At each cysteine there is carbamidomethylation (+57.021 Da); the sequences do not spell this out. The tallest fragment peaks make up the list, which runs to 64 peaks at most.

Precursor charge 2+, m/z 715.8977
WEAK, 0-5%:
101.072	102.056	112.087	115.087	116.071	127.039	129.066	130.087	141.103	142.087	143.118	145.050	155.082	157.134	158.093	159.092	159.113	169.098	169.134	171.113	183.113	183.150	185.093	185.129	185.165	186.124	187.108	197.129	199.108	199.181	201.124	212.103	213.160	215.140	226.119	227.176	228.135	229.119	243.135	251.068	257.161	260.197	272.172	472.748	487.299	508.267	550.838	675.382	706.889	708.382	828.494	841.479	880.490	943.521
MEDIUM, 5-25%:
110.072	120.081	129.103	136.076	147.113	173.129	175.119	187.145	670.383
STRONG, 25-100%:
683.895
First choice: M(+15.99)AIRN(+0.98)IVEAAAVR
Certainty: likely, 75%
Other contenders: none
Neutral mass: 1429.781 Da
What each peak is:
m/z 175.119: y1
m/z 487.299: y5
m/z 828.494: y8
m/z 943.521: y9
m/z 472.748: b8^2
m/z 508.267: b9^2
m/z 158.093: y1-NH3
m/z 257.161: y2-NH3
m/z 155.082: b2-CH4SO
m/z 880.490: b8-CH4SO
m/z 683.895: precursor-CH4SO^2
m/z 706.889: precursor-H2O^2
m/z 102.056: Imm-E
m/z 112.087: Imm-R-NH3

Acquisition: The sample: material: painting ground layer (canvas). Proteins were cut into peptides with trypsin. MS2 spectra: HCD, acquired on Q Exactive HF.